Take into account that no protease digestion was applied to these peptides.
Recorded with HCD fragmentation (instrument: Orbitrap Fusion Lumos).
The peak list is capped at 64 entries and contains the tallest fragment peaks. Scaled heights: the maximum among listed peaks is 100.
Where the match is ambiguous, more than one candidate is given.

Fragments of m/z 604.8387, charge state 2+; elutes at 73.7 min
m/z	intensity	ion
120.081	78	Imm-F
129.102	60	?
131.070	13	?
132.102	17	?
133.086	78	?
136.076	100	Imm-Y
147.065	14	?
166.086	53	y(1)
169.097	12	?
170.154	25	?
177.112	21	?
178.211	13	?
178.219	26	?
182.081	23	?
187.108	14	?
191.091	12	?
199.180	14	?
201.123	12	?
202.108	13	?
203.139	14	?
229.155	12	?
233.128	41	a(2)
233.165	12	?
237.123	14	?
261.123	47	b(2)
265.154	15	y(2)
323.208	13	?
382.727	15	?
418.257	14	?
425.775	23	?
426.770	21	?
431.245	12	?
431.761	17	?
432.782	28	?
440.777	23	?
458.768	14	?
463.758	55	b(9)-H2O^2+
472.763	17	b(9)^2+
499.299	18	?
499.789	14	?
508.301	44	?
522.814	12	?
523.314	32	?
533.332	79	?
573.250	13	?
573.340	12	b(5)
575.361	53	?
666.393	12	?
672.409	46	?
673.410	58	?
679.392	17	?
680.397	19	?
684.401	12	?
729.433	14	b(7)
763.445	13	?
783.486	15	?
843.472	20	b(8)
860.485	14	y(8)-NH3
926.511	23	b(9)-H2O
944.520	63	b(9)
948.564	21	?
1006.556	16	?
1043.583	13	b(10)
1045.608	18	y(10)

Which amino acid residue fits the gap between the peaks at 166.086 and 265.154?
Spacing 99.068 -> valine (V), residue mass 99.068.

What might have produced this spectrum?
YPALKGVNTVF (confident, 99%)

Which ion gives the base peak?
m/z 136.076: Imm-Y, the immonium ion of tyrosine.

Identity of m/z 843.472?
The peak at m/z 843.472 is b(8): the first 8 residues (YPALKGVN), charge 1+.

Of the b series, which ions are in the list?
b2, b5, b7, b8, b9 and b10.